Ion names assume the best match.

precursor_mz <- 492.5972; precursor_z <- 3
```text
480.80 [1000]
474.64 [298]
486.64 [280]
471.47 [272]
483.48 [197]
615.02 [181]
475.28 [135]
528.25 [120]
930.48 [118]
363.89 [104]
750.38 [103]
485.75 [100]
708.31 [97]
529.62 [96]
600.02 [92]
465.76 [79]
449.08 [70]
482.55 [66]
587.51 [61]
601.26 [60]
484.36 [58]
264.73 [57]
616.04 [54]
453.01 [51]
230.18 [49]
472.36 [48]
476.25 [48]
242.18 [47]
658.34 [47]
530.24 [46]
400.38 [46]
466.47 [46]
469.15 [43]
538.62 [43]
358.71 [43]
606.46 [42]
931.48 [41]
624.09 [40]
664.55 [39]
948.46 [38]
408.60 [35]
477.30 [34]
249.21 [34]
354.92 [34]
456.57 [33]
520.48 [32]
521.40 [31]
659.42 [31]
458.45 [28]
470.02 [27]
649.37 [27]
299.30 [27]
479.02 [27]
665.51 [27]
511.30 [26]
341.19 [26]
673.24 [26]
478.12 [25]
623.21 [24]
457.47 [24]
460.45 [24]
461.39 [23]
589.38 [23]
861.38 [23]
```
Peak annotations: 649.37 y5, 750.38 y6, 948.46 y8, 474.64 y8²⁺, 230.18 b2, 400.38 b4, 528.25 b5, 363.89 b7²⁺, 600.02 b11²⁺, 930.48 y8-H2O, 615.02 y11-H2O²⁺, 708.31 b7-H2O, 486.64 precursor-H2O³⁺, 931.48 y8-H2O M+1
Possible sequences:
1. TKGIQPTTEEIMK (confidence 99%)
Modifications: none; Elemental formula: C63H110N16O22S; Calculated monoisotopic mass: 1474.7701 Da; Precursor error: -0.2 ppm; Cleavages seen: 6 of 12; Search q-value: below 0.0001; Neutral mass: 1474.770 Da; Order not fixed by the main ion series: T1-K2, G3-I4, P6-T7, E9-I11, M12-K13

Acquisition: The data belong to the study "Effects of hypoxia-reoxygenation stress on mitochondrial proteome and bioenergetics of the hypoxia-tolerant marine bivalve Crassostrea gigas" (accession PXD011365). The biological source of the sample is Magallana gigas. Digest: trypsin. Fragment tolerance: 0.5 m/z.